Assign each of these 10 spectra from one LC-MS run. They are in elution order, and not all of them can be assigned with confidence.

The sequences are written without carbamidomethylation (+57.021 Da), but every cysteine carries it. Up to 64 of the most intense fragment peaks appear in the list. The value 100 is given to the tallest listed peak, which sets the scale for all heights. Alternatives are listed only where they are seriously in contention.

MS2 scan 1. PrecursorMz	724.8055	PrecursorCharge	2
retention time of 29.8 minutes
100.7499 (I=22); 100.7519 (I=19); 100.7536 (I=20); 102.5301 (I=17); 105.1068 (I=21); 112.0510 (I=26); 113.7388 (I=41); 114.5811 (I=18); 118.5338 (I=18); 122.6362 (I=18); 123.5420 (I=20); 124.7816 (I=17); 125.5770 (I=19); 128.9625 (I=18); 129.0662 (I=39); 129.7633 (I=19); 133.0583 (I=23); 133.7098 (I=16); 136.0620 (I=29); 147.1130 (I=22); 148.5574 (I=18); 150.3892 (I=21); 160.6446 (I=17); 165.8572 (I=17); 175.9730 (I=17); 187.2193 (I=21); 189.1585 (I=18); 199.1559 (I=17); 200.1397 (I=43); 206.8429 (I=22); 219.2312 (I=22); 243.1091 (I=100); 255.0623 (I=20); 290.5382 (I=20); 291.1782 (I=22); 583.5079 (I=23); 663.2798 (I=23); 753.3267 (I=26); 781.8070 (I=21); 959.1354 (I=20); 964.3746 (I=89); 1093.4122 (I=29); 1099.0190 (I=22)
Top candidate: GANIEGEDEEEEK
Confidence: 85%
Also possible: nothing close
Modified residues: none | Precursor error: +1.0 ppm | Share of listed intensity explained: 28% | Cleavages seen: 6 of 12 | Measured neutral mass: 1447.596 Da
Peak assignments: b2 at 129.0662 | y1 at 147.1130 | b3 at 243.1091 | y5 at 663.2798 | y8 at 964.3746 | y9 at 1093.4122

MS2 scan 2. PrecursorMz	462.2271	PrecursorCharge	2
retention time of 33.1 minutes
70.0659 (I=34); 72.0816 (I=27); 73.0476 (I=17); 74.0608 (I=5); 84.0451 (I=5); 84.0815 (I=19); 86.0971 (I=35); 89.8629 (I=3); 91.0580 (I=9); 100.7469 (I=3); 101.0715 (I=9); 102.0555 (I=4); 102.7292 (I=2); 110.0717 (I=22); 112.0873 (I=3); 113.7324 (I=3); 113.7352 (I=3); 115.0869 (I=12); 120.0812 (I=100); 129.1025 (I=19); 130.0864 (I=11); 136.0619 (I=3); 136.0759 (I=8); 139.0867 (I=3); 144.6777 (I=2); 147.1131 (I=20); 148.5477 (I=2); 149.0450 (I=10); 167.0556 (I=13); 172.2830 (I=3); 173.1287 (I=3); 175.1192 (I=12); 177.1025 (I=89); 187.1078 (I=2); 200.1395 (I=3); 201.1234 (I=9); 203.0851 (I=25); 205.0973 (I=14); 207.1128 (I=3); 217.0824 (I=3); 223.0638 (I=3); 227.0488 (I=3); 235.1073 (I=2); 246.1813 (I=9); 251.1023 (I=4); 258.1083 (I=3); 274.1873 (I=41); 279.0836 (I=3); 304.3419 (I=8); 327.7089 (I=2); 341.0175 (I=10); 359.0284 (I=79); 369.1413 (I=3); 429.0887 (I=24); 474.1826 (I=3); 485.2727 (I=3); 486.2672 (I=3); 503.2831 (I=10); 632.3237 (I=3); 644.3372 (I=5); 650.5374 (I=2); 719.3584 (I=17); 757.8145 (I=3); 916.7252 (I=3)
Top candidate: GFSEEQVK
Confidence: 80%
Also possible: nothing close
Measured neutral mass: 922.440 Da
Peak assignments: imm V at 72.0816 | imm E-H2O at 84.0451 | imm K-NH3 at 84.0815 | imm Q at 101.0715 | imm E at 102.0555 | imm F at 120.0812 | y1-H2O at 129.1025 | y1-NH3 at 130.0864 | y1 at 147.1131 | a2 at 177.1025 | b2 at 205.0973 | y2 at 246.1813 | int. SEEQ at 474.1826 | y4-H2O at 485.2727 | y4 at 503.2831 | y5 at 632.3237 | y6 at 719.3584

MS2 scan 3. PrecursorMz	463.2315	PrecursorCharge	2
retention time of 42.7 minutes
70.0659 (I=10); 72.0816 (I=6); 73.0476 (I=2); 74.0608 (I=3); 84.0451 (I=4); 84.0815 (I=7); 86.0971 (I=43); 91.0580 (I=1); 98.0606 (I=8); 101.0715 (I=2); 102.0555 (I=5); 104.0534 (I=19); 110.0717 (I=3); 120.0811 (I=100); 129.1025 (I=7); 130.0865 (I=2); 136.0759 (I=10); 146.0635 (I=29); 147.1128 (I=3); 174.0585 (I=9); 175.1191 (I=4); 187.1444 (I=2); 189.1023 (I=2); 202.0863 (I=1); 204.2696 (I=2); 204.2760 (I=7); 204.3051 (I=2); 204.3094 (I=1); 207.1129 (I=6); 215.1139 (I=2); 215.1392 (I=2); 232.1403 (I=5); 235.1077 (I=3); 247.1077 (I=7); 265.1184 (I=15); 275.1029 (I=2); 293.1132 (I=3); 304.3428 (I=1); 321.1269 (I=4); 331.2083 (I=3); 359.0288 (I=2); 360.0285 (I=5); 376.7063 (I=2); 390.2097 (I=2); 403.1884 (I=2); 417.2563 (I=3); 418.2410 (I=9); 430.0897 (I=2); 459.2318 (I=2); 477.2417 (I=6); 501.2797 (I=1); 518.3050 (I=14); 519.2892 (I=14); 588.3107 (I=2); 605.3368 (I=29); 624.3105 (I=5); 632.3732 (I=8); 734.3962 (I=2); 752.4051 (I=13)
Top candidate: [+42.0106]-MFSTNRK
Confidence: 85%
Also possible: nothing close
Modified residues: acetylation on the N-terminus | Precursor error: -0.3 ppm | Share of listed intensity explained: 55% | Cleavages seen: 5 of 6 | Measured neutral mass: 924.448 Da
Peak assignments: imm T at 74.0608 | imm K-NH3 at 84.0815 | imm M at 104.0534 | imm F at 120.0811 | y1-H2O at 129.1025 | y1-NH3 at 130.0865 | a1 at 146.0635 | y1 at 147.1128 | b1 at 174.0585 | int. FS-CO at 207.1129 | int. FS at 235.1077 | b2 at 321.1269 | y6^2 at 376.7063 | y3 at 417.2563 | int. STNR at 459.2318 | y4-NH3 at 501.2797 | y4 at 518.3050 | y5-NH3 at 588.3107 | y5 at 605.3368 | y6-H2O at 734.3962 | y6 at 752.4051

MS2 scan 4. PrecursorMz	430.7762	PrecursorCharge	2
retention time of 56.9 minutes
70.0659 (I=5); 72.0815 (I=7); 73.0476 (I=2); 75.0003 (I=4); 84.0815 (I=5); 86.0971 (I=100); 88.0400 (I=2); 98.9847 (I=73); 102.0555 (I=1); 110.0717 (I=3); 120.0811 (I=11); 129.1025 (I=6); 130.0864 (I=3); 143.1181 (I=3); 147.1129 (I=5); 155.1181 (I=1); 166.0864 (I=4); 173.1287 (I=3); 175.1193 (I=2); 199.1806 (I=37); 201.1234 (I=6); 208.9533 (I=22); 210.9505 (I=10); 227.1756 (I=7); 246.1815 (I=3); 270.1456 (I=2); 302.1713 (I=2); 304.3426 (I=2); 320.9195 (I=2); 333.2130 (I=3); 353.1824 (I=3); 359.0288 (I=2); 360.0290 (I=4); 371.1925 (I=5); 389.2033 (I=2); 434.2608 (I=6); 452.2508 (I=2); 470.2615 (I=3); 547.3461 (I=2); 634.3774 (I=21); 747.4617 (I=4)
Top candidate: LLSITSVK
Confidence: 99%
Also possible: nothing close
Modified residues: none | Precursor error: -0.0 ppm | Share of listed intensity explained: 57% | Cleavages seen: 7 of 7 | Measured neutral mass: 859.538 Da
Peak assignments: imm V at 72.0815 | imm K-NH3 at 84.0815 | imm L/I at 86.0971 | y1-H2O at 129.1025 | y1-NH3 at 130.0864 | y1 at 147.1129 | int. LS-CO at 173.1287 | a2 at 199.1806 | int. LS at 201.1234 | b2 at 227.1756 | y2 at 246.1815 | int. SIT at 302.1713 | y3 at 333.2130 | int. SITS at 389.2033 | y4 at 434.2608 | y5 at 547.3461 | y6 at 634.3774 | y7 at 747.4617

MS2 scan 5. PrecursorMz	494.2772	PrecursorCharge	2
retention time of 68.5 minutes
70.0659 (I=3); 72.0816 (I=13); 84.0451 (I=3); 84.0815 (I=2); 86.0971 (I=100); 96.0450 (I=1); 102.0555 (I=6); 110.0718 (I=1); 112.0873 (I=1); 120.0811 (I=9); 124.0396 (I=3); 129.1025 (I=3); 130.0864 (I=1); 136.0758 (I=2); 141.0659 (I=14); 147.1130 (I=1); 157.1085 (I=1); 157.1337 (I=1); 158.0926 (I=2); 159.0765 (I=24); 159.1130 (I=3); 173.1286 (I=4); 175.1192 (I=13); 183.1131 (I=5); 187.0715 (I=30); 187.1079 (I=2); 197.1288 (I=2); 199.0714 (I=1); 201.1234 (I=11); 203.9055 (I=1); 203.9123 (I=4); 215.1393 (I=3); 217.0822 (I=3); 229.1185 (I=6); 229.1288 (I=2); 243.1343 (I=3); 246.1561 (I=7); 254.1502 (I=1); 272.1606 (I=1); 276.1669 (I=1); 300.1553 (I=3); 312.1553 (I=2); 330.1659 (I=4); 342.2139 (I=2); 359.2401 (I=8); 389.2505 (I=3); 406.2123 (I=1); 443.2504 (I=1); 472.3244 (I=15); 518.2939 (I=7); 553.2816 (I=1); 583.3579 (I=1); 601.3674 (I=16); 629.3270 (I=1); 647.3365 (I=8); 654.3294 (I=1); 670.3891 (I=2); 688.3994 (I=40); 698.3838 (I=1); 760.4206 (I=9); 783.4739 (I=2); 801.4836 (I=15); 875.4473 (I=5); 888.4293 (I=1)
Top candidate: GELSELLAR
Confidence: 98%
Also possible: nothing close
Modified residues: none | Precursor error: +0.2 ppm | Share of listed intensity explained: 74% | Cleavages seen: 7 of 8 | Measured neutral mass: 986.540 Da
Peak assignments: imm E-H2O at 84.0451 | imm L/I at 86.0971 | imm E at 102.0555 | imm R-NH3 at 112.0873 | y1-H2O at 157.1085 | y1-NH3 at 158.0926 | a2 at 159.0765 | int. LS-CO at 173.1286 | y1 at 175.1192 | int. LS-H2O at 183.1131 | b2 at 187.0715 | int. SE-H2O at 199.0714 | int. LS at 201.1234 | int. EL-CO at 215.1393 | int. SE at 217.0822 | y2-NH3 at 229.1288 | int. EL at 243.1343 | y2 at 246.1561 | a3 at 272.1606 | b3 at 300.1553 | int. ELS-H2O at 312.1553 | int. ELS at 330.1659 | y3-NH3 at 342.2139 | y3 at 359.2401 | int. LSEL at 443.2504 | y4 at 472.3244 | y5-H2O at 583.3579 | y5 at 601.3674 | y6-H2O at 670.3891 | y6 at 688.3994 | y7-H2O at 783.4739 | y7 at 801.4836

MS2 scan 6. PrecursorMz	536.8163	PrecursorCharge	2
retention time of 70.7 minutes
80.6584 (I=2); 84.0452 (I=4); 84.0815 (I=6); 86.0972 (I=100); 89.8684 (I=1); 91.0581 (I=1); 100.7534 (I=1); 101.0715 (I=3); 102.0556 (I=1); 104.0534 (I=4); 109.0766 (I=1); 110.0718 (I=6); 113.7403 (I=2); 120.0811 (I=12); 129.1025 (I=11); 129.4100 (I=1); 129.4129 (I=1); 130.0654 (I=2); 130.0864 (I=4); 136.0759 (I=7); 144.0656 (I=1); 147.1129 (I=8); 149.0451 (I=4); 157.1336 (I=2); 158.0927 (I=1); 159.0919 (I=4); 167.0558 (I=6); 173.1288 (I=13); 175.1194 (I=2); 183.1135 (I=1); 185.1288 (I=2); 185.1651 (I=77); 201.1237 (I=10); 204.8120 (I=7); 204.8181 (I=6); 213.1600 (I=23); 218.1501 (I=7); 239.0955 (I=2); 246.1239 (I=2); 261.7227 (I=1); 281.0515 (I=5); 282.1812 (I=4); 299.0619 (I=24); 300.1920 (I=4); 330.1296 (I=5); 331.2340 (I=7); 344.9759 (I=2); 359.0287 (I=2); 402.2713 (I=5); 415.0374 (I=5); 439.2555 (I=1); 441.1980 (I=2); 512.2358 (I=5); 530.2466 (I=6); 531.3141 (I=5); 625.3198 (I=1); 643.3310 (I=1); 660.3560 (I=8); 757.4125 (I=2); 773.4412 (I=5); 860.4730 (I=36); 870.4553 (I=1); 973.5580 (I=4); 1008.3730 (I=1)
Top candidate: no confident match
Measured neutral mass: 1071.618 Da

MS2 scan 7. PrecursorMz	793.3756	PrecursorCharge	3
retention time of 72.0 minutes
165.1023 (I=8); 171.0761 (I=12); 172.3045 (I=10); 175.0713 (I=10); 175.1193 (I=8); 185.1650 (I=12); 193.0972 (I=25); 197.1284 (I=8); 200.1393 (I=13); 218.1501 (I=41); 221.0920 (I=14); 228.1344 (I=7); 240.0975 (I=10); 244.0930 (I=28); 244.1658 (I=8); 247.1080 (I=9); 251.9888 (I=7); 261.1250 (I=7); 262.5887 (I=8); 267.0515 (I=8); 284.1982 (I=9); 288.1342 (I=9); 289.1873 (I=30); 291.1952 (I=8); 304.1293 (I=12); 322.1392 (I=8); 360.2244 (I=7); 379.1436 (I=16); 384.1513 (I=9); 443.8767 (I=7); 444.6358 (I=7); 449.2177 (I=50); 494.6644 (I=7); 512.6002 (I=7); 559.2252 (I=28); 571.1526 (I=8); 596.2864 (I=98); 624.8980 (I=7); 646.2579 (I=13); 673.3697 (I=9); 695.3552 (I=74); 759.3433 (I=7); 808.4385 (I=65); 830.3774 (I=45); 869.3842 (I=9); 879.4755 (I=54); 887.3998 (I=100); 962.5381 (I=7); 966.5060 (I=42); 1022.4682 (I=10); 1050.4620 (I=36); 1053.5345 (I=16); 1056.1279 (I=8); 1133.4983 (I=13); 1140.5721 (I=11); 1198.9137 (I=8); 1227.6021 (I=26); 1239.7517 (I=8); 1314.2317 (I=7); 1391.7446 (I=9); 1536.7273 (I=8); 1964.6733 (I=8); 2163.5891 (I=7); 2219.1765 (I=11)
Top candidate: unassigned
Measured neutral mass: 2377.105 Da

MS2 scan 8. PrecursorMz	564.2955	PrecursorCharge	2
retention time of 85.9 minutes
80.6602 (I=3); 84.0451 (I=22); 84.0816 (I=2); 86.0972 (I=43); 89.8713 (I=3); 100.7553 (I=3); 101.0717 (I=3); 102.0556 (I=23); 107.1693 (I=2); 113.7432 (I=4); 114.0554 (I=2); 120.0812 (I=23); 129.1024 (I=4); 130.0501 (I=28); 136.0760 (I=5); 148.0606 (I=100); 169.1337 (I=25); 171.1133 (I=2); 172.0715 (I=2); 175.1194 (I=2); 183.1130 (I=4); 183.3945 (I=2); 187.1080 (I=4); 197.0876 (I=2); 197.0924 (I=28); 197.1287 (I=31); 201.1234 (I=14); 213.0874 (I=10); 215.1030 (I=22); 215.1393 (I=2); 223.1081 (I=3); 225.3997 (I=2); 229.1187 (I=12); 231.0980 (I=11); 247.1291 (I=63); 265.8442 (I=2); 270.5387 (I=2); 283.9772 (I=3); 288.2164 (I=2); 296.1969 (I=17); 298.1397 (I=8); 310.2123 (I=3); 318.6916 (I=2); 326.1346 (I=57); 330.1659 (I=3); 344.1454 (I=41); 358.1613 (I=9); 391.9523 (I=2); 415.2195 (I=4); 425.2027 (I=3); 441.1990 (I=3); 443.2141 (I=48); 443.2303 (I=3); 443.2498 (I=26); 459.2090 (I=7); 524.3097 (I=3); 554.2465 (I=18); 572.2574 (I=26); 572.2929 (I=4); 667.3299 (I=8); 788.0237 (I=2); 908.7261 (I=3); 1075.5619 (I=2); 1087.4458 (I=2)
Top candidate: none found
Measured neutral mass: 1126.576 Da

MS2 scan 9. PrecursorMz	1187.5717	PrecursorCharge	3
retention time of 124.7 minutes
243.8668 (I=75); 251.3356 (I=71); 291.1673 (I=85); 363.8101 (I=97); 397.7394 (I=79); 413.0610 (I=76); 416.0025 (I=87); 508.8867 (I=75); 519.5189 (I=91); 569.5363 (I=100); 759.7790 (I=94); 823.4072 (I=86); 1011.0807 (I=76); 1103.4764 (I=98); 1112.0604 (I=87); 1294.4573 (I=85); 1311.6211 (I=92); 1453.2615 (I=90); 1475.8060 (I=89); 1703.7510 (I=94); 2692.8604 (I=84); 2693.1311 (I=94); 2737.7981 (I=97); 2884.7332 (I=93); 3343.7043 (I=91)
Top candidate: no reliable match
Measured neutral mass: 3559.693 Da

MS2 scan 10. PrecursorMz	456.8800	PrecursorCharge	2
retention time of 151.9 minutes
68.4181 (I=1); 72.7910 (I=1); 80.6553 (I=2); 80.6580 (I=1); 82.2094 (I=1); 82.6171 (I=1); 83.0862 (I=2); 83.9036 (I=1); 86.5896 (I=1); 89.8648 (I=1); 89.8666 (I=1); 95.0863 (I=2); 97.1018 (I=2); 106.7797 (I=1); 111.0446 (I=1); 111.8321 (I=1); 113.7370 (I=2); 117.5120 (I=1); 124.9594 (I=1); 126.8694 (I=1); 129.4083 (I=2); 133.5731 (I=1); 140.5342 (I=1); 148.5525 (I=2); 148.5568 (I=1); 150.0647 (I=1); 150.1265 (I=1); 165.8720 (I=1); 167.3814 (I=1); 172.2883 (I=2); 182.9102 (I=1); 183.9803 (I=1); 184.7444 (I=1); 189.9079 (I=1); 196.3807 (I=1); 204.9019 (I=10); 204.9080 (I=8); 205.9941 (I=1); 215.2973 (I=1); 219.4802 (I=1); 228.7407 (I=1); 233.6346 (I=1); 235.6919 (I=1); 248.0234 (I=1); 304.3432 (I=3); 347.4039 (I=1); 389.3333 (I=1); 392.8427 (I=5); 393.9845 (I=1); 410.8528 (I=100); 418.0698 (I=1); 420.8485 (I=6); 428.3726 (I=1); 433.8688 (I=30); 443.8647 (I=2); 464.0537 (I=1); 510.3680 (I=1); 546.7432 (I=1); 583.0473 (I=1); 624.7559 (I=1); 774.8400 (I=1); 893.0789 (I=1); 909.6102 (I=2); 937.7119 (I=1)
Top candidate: none found
Measured neutral mass: 911.745 Da

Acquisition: Digest: trypsin. Acquisition was done on Q Exactive.